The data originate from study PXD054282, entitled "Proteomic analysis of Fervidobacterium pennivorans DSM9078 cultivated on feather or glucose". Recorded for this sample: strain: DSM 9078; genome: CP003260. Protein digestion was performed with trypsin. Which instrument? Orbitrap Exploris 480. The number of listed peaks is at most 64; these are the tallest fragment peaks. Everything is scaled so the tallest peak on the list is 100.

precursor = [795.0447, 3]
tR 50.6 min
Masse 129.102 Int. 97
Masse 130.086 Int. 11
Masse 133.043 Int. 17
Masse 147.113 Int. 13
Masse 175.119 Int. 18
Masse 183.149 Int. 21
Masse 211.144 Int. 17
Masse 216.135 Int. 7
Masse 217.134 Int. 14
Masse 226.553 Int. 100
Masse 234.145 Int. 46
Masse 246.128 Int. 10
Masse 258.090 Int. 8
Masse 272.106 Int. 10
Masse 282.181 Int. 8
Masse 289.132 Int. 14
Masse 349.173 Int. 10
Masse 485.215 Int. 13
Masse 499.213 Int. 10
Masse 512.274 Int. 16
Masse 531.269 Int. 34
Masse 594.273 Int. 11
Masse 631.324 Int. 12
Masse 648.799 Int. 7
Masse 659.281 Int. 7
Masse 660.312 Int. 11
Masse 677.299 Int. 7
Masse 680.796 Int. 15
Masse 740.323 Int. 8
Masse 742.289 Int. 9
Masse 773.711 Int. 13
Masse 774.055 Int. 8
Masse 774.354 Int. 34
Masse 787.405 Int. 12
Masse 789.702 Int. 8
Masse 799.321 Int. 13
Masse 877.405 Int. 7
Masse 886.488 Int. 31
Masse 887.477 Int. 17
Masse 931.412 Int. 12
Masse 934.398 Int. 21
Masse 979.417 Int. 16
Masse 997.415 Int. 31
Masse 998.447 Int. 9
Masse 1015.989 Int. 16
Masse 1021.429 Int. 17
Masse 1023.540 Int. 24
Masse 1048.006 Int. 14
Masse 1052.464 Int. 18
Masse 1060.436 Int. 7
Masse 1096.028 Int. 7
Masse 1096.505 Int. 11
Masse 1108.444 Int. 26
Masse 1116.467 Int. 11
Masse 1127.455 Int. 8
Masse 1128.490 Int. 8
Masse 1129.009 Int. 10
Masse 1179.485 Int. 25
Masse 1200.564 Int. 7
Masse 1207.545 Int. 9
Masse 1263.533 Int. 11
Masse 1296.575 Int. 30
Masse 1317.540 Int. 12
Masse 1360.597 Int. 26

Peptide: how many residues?
It has 23 residues.

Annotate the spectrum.
129.102: y1-H2O | 234.145: y2 | 886.488: b9 | 1360.597: y13 | 1023.540: b10 | 1052.464: y11-CH4SO | 133.043: imm. C(cam) | 512.274: b10++ | 680.796: y13++ | 289.132: b2 | 1048.006: y21++ | 773.711: p-CH4SO+++ | 147.113: y1 | 631.324: b6 | 1116.467: y11 | 1263.533: y12 | 594.273: y6 | 130.086: y1-NH3 | 349.173: y3 | 272.106: b2-NH3 | 740.323: y14-H2O++ | 648.799: y13-CH4SO++ | 216.135: y2-H2O

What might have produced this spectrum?
KC[+57.0215]TGALVGVHPFGGFNM[+15.9949]SGTDSK, very high, 99%

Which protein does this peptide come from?
L-glutamate gamma-semialdehyde dehydrogenase (Ferpe_1995, H9UEV0), residues 482 to 504.